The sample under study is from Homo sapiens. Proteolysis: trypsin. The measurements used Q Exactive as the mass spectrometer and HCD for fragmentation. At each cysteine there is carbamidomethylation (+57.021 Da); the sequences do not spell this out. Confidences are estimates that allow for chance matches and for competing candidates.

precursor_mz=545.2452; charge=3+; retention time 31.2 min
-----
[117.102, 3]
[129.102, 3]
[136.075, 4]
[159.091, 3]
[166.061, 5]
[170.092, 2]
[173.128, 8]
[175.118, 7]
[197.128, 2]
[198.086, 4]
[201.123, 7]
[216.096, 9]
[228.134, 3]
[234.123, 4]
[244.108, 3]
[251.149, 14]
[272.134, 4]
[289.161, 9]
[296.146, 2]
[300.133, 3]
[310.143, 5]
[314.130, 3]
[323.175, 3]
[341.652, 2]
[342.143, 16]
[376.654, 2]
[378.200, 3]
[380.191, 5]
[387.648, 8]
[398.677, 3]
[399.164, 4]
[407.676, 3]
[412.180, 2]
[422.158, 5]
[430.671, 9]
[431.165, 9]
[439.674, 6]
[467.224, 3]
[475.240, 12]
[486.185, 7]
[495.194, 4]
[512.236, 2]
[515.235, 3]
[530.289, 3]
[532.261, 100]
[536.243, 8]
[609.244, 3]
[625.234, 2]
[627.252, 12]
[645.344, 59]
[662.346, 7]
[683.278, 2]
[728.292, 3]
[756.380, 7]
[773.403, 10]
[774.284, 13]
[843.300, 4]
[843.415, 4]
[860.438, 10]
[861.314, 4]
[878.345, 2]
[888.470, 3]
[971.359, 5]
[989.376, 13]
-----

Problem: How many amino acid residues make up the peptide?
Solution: 13 residues.

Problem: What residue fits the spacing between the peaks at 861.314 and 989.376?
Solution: The interval measures 128.062 and matches glutamine (Q), residue mass 128.059.

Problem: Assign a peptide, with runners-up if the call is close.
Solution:
1. IHESCM[Oxidation]SQIGWNR 99%

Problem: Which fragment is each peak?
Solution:
| m/z | ion |
|---|---|
| 159.091 | W immonium |
| 175.118 | y1 |
| 198.086 | internal SQ-H2O |
| 216.096 | internal SQ |
| 244.108 | internal GW |
| 251.149 | b2 |
| 272.134 | y2-NH3 |
| 289.161 | y2 |
| 314.130 | b5++ |
| 323.175 | y5++ |
| 380.191 | b3 |
| 387.648 | b6++ |
| 422.158 | b7-H2O++ |
| 431.165 | b7++ |
| 467.224 | b4 |
| 475.240 | y3 |
| 486.185 | b8-H2O++ |
| 495.194 | b8++ |
| 515.235 | y4-NH3 |
| 532.261 | y4 |
| 609.244 | b5-H2O |
| 627.252 | b5 |
| 645.344 | y5 |
| 683.278 | y11-H2O++ |
| 756.380 | y6-NH3 |
| 773.403 | y6 |
| 774.284 | b6 |
| 843.415 | y7-NH3 |
| 860.438 | y7 |
| 861.314 | b7 |
| 971.359 | b8-H2O |
| 989.376 | b8 |